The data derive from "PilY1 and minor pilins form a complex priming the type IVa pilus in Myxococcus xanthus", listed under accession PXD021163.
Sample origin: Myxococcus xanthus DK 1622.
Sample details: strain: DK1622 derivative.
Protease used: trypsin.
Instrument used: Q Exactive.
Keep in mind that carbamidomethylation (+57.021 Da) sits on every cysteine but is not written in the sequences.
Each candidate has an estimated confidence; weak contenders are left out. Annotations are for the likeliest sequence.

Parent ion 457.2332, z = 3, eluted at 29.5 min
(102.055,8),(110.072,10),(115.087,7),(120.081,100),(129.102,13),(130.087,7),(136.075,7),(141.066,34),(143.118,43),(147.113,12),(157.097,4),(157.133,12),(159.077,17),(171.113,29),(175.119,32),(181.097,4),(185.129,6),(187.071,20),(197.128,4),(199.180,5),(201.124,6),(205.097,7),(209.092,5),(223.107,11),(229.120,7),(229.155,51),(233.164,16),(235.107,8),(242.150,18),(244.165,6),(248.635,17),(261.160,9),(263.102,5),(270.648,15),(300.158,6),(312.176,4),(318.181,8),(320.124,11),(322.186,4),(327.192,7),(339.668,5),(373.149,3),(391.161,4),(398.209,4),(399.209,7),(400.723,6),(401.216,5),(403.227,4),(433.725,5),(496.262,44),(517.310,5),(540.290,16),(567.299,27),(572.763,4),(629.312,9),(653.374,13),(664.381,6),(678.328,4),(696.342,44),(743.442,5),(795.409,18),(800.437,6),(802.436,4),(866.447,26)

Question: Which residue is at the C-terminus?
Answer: R (arginine).

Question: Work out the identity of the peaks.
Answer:
mz,ion
102.06,immonium E
110.07,immonium H
120.08,immonium F
143.12,internal GI-CO
157.13,internal IA-CO
159.08,a2
171.11,internal GI
175.12,y1
185.13,internal IA
187.07,b2
201.12,internal VE-CO
205.10,internal FG
229.12,internal VE
235.11,internal DF-CO
242.15,internal GIA
248.64,y4²⁺
263.10,internal DF
300.16,internal AVE
312.18,y2
318.18,internal FGI
320.12,internal DFG
339.67,y6-H2O²⁺
373.15,b4-H2O
391.16,b4
398.21,y7²⁺
399.21,y3
433.73,y8²⁺
496.26,y4
567.30,y5
678.33,y6-H2O
696.34,y6
795.41,y7
866.45,y8

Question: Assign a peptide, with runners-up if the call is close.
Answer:
#1 ADFGIAVEAPSHR (99%)

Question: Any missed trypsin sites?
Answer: It has none.

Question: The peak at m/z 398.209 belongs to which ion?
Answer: At m/z 398.209 the ion is y7²⁺, which denotes the last 7 residues (VEAPSHR), charge 2+.

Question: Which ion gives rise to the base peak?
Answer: You are looking at immonium F at m/z 120.081, which corresponds to the immonium ion of phenylalanine.

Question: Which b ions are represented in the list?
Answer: b2 and b4.